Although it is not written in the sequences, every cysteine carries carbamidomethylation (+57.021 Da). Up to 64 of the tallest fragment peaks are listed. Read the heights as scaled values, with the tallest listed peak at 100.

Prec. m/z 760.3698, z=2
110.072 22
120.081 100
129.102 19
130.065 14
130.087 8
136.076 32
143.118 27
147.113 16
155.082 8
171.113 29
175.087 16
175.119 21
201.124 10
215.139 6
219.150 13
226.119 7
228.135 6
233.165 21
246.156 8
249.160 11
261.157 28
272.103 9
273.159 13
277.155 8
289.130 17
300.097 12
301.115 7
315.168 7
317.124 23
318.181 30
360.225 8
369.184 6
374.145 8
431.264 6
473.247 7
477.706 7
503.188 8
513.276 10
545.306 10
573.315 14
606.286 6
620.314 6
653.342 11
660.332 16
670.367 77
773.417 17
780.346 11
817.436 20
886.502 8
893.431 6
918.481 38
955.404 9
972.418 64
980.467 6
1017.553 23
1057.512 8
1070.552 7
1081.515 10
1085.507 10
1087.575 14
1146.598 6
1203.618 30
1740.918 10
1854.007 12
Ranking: {"NW[Oxidation]GEVTFPPPFGR": 0.75}
Ion assignments: 120.081 -> imm F | 670.367 -> y6 | 918.481 -> y8 | 1203.618 -> y11 | 317.124 -> b2 | 1017.553 -> y9 | 175.119 -> y1 | 817.436 -> y7 | 289.130 -> a2 | 573.315 -> y5 | 300.097 -> b2-NH3 | 653.342 -> y6-NH3 | 374.145 -> b3 | 503.188 -> b4 | 1146.598 -> y10

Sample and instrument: The study covers Spodoptera frugiperda and Trichoplusia ni. Sample details: strain: Sf21; material: cells; extract: tryptic peptides, high pH reversed-phase prefractionated; method: MaxQuant Andromeda peak list, HCD FTMS. The proteins had been digested by trypsin. Fragment peaks have been charge-reduced to 1+ wherever their charge could be determined.